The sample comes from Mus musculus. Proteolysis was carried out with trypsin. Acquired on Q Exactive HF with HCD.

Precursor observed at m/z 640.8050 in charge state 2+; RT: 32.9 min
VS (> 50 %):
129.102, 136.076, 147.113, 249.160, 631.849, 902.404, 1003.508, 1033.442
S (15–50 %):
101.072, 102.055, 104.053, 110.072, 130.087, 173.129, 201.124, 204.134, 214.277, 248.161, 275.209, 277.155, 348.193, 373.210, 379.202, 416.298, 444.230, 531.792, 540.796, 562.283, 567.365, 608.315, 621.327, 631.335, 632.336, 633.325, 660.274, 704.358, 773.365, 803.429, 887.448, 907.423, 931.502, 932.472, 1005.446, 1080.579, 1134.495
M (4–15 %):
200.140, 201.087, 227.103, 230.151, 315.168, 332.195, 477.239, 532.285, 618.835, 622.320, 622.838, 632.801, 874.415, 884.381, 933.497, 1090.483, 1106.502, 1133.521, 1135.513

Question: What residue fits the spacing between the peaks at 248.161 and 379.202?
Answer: They sit 131.041 apart, and that matches methionine (M) (residue mass 131.040).

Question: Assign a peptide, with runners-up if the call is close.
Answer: RMQEDIEMTK (99%)

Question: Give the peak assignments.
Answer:
m/z 147.113: y1+
m/z 248.161: y2+
m/z 379.202: y3+
m/z 621.327: y5+
m/z 660.274: b5+
m/z 773.365: b6+
m/z 902.404: b7+
m/z 1033.442: b8+
m/z 1134.495: b9+
m/z 129.102: y1-H2O+
m/z 130.087: y1-NH3+
m/z 230.151: y2-H2O+
m/z 1106.502: y9-H2O+
m/z 884.381: b7-H2O+
m/z 1005.446: a8+
m/z 101.072: imm. Q
m/z 102.055: imm. E
m/z 104.053: imm. M

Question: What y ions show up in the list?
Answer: y1, y2, y3 and y5.